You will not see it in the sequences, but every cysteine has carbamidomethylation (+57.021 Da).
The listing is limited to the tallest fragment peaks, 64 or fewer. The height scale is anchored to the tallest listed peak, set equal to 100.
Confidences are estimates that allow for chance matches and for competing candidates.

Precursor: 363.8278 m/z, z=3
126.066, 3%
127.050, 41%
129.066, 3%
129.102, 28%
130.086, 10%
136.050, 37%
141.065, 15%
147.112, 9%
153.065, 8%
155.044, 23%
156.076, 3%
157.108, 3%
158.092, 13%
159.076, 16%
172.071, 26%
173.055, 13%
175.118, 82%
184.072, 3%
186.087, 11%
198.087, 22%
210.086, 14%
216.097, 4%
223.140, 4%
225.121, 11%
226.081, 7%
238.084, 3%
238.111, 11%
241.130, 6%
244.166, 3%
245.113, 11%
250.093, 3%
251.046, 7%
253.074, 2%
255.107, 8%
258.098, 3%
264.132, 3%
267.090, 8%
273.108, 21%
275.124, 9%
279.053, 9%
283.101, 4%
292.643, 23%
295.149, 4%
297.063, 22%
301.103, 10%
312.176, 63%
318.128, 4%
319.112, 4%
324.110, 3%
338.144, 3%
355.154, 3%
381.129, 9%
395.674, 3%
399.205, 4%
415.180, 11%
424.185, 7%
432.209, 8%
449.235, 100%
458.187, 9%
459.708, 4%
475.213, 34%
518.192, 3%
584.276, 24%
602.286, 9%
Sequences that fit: {"GNAGGM[+15.9949]HHHR": "90%", "GNAGGMH[+15.9949]HHR": "10%"}
Positional isomers that this scan does not fully resolve.
Formula: C42H64N20O13S | Precursor error: -6.1 ppm | Matched intensity: 44% | Backbone bonds with an ion: 6 of 9 | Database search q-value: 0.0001 | Protein match: Large ribosomal subunit protein uL15 (Rpl27a, P14115) | Species: Mus musculus | Residues the ladder does not order: G1-N2, G5-H7
What each peak is for the leading candidate: 129.066 AG internal, 155.044 b2-NH3, 157.108 y1-H2O, 158.092 y1-NH3, 172.071 b2, 175.118 y1, 186.087 NA internal, 225.121 y3++, 226.081 b3-NH3, 275.124 HH internal, 283.101 b4-NH3, 295.149 y2-NH3, 312.176 y2, 395.674 y6++, 424.185 y7++, 432.209 y3-NH3, 449.235 y3, 458.187 b9++, 459.708 y8++

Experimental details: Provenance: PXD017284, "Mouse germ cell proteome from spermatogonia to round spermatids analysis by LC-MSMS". Species of origin: Mus musculus. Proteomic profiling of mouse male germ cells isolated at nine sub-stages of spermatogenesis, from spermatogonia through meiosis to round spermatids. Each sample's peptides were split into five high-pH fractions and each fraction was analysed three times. Recorded for this sample: material: male germ cells; fraction: fraction 1. Cleaved with trypsin. Fragmentation: HCD; instrument: Q Exactive HF.